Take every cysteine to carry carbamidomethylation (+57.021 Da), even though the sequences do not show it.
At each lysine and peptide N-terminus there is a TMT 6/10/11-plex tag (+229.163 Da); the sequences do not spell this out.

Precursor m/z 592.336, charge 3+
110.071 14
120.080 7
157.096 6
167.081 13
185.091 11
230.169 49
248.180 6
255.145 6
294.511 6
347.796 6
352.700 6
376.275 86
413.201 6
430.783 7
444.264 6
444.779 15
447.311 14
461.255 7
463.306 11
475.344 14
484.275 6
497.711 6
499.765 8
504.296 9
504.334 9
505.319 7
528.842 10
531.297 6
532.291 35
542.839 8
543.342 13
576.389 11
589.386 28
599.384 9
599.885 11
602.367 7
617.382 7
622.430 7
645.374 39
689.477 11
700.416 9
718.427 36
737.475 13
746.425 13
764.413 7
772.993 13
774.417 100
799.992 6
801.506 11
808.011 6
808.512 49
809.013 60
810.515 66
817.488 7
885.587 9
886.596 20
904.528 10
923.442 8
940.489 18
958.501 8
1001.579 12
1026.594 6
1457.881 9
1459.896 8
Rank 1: SGSALEPSVENVK [confident, 99%]
Calculated mass: 1773.9878 Da
Explained intensity: 47%
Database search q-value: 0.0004
Protein match: protein-serine/threonine phosphatase (PPM1B, A0ABI7XXW5)
Protein's organism: Felis catus
Neutral mass: 1773.986 Da
Residues the ladder does not order: S1-S3
What each peak is:
m/z 230.169: whole tag
m/z 376.275: y1
m/z 413.201: internal-EPSV
m/z 461.255: b3
m/z 475.344: y2
m/z 504.296: a4
m/z 532.291: b4
m/z 589.386: y3
m/z 617.382: a5
m/z 645.374: b5
m/z 700.416: y4-H2O
m/z 718.427: y4
m/z 746.425: a6
m/z 774.417: b6
m/z 817.488: y5
m/z 904.528: y6
m/z 940.489: b8-H2O
m/z 958.501: b8
m/z 1001.579: y7

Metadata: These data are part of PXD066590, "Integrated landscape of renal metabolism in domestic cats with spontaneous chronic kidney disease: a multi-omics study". Taxon: Felis catus. Digestion enzyme: trypsin. The instrument was Orbitrap Fusion Lumos.